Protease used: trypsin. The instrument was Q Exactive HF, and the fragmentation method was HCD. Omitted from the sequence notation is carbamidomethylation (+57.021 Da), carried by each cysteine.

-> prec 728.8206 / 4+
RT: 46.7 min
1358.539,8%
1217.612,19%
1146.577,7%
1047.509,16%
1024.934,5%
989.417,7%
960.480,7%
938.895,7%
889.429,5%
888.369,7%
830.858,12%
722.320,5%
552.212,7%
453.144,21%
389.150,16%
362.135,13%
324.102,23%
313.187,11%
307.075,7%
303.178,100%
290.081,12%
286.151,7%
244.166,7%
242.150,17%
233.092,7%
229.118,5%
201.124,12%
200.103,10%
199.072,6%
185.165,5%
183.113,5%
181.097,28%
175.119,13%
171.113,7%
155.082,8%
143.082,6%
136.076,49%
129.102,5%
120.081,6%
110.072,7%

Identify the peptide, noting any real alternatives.
YCEVLGAAATTDYNNNHEGREEDQR - 0.99

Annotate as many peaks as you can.
mz,ion
110.072,imm(H)
136.076,imm(Y)
143.082,AA internal
171.113,LG internal
175.119,y_1+
200.103,GAA internal
201.124,EV-CO internal
229.118,EV internal
242.150,LGA internal
286.151,y_2-NH3+
290.081,CE internal
303.178,y_2+
313.187,LGAA internal
324.102,b_2+
389.150,CEV internal
453.144,b_3+
552.212,b_4+
722.320,b_6+
830.858,y_13++
888.369,y_14++
938.895,y_15++
989.417,y_16++
1024.934,y_17++

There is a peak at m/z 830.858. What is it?
m/z 830.858 is y_13++: the last 13 residues (YNNNHEGREEDQR), charge 2+.

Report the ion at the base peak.
The ion y_2+ accounts for m/z 303.178: the last 2 residues (QR), charge 1+.

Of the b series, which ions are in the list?
b2, b3, b4 and b6.